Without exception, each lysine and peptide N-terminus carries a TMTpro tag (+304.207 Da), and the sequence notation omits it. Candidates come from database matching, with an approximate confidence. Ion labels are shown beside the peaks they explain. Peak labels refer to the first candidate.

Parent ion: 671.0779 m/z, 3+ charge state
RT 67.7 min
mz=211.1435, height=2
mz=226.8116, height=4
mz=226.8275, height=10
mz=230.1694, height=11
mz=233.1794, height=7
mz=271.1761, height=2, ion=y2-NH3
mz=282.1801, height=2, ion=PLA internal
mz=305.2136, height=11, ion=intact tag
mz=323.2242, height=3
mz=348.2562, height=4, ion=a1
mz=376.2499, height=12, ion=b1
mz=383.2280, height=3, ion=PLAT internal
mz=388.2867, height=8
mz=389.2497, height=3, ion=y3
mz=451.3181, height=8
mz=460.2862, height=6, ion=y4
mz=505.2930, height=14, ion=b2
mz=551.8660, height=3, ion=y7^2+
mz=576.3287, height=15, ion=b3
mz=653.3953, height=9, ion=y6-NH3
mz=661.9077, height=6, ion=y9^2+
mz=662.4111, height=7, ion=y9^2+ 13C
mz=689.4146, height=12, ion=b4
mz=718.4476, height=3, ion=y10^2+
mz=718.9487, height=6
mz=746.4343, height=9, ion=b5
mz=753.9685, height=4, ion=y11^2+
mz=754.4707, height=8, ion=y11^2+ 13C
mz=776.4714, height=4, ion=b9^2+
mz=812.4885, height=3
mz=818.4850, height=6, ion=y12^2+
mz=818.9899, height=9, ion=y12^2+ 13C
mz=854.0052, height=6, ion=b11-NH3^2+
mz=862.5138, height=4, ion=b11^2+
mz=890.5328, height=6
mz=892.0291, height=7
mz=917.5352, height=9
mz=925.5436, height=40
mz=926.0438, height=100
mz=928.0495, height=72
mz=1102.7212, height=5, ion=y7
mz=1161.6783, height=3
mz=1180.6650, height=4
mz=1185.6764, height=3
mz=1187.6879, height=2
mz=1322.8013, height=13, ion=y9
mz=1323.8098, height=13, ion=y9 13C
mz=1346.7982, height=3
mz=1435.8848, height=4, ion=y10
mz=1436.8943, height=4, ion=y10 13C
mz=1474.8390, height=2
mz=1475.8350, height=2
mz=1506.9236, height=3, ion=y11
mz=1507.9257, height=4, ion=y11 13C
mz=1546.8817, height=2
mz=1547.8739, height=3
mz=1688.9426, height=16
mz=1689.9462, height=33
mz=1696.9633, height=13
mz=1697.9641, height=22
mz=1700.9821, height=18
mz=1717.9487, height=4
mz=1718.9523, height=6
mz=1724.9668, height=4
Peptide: AEALGYKPLATIR [high, 99%]
Mods: only the fixed ones
Molecular formula: C80[13C]14H157N19[15N]4O24
Calculated mass: 2010.2123 Da
Precursor mass error: -0.2 ppm
Backbone bonds with an ion: 9 of 12
Protein: Acetyl-CoA acyltransferase (Bd1835, Q6MM13)
Residues: 301-313
Protein's organism: Bdellovibrio bacteriovorus
Order not shown by the fragments: K7-L9, I12-R13

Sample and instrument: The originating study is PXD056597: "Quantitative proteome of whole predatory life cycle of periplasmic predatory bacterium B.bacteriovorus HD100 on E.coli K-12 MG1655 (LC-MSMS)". organism=Bdellovibrio bacteriovorus HD100. The sample: strain: HD100 and K-12 MG1655; material: cell pellet; genotype: wild type; medium: Ca/HEPES buffer. Digestion of the proteins employed trypsin. Spectrometer: Orbitrap Fusion Lumos.